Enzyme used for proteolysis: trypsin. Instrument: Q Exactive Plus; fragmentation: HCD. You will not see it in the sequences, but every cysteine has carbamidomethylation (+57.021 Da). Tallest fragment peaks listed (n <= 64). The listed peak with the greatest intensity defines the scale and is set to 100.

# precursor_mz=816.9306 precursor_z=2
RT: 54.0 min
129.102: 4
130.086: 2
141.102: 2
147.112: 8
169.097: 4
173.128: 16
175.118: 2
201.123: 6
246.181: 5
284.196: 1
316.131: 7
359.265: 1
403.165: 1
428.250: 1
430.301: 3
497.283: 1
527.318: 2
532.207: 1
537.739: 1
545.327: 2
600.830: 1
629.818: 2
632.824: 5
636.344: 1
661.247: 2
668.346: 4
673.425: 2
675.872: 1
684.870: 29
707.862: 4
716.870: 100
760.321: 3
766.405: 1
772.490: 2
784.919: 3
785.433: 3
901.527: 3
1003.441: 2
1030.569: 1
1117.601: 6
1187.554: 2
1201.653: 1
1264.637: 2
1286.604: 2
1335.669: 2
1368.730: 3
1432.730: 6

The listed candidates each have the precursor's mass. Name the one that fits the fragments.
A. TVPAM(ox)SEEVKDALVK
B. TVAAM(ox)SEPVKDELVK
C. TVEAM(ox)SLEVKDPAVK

The answer is A. Matched ions (b and y): 18 for A, 7 for B and 6 for C.

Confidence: firm
Peak labels:
129.102: y1-18
130.086: y1-17
141.102: internal PA-28
147.112: y1
169.097: internal PA
173.128: a2
201.123: b2
246.181: y2
284.196: internal ALV
316.131: internal PAM(ox)
359.265: y3
403.165: internal PAM(ox)S
428.250: internal KDAL
430.301: y4
527.318: y5-18
532.207: internal PAM(ox)SE
545.327: y5
632.824: y11(2+)
636.344: y12-64(2+)
661.247: internal PAM(ox)SEE
668.346: y12(2+)
673.425: y6
684.870: y13-64(2+)
707.862: y13-18(2+)
716.870: y13(2+)
766.405: y14(2+)
772.490: y7
901.527: y8
1030.569: y9
1117.601: y10
1264.637: y11
1335.669: y12
1368.730: y13-64
1432.730: y13